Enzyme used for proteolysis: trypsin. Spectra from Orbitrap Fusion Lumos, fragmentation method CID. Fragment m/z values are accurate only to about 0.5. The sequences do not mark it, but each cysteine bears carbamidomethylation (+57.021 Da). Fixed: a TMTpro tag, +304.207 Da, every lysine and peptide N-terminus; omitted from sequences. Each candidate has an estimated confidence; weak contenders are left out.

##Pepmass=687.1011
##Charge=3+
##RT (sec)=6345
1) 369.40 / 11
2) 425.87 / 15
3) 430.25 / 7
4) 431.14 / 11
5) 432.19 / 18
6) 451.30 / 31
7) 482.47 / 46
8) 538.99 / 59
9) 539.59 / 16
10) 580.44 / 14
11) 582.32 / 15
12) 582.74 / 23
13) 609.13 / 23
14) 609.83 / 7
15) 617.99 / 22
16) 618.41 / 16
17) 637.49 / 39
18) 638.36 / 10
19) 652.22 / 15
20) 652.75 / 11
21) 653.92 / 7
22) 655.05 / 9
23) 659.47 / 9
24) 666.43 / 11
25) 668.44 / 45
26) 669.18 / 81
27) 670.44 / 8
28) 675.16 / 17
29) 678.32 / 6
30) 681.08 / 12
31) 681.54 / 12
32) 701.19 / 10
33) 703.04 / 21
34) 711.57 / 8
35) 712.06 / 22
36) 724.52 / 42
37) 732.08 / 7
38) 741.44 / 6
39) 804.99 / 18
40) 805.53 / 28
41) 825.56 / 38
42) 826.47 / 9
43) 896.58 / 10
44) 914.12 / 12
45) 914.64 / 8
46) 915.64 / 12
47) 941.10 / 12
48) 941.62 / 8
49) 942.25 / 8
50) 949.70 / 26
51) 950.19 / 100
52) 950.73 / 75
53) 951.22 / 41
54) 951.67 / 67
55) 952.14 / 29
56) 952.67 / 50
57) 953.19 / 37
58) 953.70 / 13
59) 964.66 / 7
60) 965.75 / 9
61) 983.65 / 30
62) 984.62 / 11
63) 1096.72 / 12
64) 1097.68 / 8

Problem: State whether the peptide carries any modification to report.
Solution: No, none to report.

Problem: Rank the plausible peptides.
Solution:
1. KLLLSATSGEK, probability 0.99

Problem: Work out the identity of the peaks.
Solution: y1 (451.30); y2 (580.44); y3 (637.49); y4 (724.52); y5 (825.56); y6 (896.58); y7 (983.65); y8 (1096.72); b1²⁺ (369.40); b2²⁺ (425.87); b3²⁺ (482.47); b4²⁺ (538.99); b5²⁺ (582.74); b6²⁺ (617.99); b7²⁺ (668.44); b8²⁺ (712.06); b10²⁺ (804.99); b6-H2O²⁺ (609.13); b8-H2O²⁺ (703.04); y3 iso1 (638.36); y5 iso1 (826.47); y7 iso1 (984.62); y8 iso1 (1097.68)

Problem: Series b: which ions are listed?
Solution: b1, b2, b3, b4, b5, b6, b7, b8 and b10.

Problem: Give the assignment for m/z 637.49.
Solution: m/z 637.49 represents y3, namely the last 3 residues (GEK), charge 1+.

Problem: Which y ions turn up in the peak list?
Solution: y1, y2, y3, y4, y5, y6, y7 and y8.

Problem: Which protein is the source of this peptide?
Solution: RNA-binding protein 28 (RBM28, Q9NW13), residues 505 to 515.